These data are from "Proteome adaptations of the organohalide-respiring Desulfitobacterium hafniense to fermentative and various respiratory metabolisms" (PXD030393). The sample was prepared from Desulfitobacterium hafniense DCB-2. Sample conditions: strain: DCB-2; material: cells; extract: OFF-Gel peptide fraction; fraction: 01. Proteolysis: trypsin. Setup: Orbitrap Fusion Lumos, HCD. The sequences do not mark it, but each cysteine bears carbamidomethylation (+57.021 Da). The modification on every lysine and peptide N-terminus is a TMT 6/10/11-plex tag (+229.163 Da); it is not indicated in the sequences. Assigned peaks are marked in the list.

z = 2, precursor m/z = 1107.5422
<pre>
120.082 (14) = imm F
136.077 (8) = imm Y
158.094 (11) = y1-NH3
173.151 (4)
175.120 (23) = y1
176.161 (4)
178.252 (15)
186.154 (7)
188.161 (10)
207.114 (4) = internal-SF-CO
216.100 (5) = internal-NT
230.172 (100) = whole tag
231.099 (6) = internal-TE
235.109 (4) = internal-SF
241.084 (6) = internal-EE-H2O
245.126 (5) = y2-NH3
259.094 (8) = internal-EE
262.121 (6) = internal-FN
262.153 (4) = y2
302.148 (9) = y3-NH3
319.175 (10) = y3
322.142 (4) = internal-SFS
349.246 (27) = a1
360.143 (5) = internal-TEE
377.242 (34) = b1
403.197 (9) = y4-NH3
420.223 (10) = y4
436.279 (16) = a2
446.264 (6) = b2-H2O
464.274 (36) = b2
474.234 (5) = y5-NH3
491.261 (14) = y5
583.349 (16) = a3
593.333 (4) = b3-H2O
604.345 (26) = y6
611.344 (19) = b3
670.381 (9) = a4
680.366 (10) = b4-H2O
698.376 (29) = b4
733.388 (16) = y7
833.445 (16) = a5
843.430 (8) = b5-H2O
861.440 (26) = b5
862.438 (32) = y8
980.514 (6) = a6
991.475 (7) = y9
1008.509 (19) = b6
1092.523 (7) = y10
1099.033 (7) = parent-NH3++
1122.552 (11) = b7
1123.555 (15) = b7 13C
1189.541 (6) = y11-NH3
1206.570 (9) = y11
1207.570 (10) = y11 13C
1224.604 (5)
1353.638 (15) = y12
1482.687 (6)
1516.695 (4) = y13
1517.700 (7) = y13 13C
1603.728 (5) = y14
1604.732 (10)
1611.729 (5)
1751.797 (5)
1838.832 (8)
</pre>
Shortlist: {"FSFSYFNTEEEIATGSR": "99%"}
Mods: only the fixed ones
Monoisotopic mass: 2213.0480 Da
Matched intensity: 90%
Cleavages seen: 16 of 16
From protein: cysteine desulfurase (Dhaf_3910, B8FSD7)
Protein's organism: Desulfitobacterium hafniense
Measured neutral mass: 2213.070 Da